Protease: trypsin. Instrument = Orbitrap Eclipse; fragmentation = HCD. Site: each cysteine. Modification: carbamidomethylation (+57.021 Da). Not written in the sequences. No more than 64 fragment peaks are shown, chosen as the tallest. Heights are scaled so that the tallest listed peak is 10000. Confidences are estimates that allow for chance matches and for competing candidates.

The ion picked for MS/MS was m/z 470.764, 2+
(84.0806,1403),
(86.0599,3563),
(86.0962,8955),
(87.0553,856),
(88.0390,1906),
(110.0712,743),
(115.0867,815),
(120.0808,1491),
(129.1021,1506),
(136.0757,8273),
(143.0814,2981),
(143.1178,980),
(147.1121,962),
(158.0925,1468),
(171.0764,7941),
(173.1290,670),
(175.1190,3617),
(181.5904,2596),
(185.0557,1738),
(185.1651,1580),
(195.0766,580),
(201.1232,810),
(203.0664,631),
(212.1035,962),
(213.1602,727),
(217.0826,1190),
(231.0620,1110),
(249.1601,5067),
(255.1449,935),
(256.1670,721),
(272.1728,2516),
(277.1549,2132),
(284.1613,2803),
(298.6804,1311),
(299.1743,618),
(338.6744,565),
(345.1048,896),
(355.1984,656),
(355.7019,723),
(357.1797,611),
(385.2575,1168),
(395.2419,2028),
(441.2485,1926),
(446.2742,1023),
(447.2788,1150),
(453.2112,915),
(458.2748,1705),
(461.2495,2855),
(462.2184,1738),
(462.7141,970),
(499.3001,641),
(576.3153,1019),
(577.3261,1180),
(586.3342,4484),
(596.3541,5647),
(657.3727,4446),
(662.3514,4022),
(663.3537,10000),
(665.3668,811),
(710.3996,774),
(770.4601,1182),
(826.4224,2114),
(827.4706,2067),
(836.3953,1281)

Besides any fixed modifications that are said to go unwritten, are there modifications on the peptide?
No.

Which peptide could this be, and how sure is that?
ESKPGGLPR
Certainty: 0.99

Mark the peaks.
175.1190 is y1; 272.1728 is y2; 385.2575 is y3; 499.3001 is y5; 596.3541 is y6; 298.6804 is y6++; 217.0826 is b2; 158.0925 is y1-NH3; 255.1449 is y2-NH3; 212.1035 is internal PGG; 84.0806 is immonium K-NH3; 86.0962 is immonium L/I

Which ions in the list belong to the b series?
b2.

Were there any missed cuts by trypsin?
None were missed.